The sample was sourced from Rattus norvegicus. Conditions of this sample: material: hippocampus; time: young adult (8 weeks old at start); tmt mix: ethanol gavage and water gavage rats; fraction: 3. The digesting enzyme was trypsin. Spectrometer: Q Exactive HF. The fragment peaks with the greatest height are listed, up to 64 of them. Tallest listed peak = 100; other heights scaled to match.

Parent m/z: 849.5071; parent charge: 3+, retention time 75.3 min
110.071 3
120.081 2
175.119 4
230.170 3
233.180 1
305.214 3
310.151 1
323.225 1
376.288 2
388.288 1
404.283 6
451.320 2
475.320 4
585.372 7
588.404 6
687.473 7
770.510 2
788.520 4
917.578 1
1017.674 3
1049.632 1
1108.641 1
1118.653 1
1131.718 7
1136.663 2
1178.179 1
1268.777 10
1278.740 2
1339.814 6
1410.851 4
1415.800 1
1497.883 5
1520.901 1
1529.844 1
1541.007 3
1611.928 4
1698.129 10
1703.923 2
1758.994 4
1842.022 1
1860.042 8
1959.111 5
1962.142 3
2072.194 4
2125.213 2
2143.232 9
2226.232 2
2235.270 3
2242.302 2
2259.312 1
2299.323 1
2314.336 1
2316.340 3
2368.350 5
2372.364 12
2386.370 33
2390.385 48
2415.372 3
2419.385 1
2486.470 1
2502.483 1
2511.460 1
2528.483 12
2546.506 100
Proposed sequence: [+304.2071]-VALVTFNSAAHNK[+304.2071]PSLIR
Estimated confidence: 99%
Modified residues: a TMTpro tag on the N-terminus and a TMTpro tag on K13
Formula: C103[13C]14H194N28[15N]4O30
Calculated mass: 2545.4990 Da
Precursor mass error: +0.2 ppm
Explained intensity: 61%
Cleavages seen: 15 of 17
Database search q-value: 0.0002
Protein: Cullin-associated NEDD8-dissociated protein 1 (Cand1, P97536)
Position in protein: 1025-1042
Species: Rattus norvegicus
Order taken from the database: P14-L16
Annotated peaks: 110.071: immonium H; 120.081: immonium F; 175.119: y1; 305.214: intact tag; 376.288: a1; 404.283: b1; 475.320: b2; 585.372: y5; 588.404: b3; 687.473: b4; 770.510: b5-H2O; 788.520: b5; 917.578: b6-H2O; 1017.674: y6; 1049.632: b7; 1118.653: b8-H2O; 1131.718: y7; 1136.663: b8; 1178.179: b17-NH3++; 1268.777: y8; 1278.740: b10; 1339.814: y9; 1410.851: y10; 1415.800: b11; 1497.883: y11; 1529.844: b12; 1611.928: y12; 1758.994: y13; 1842.022: y14-H2O; 1860.042: y14; 1959.111: y15; 1962.142: b13; 2072.194: y16; 2125.213: y17-H2O; 2143.232: y17; 2242.302: b16-NH3; 2259.312: b16; 2546.506: parent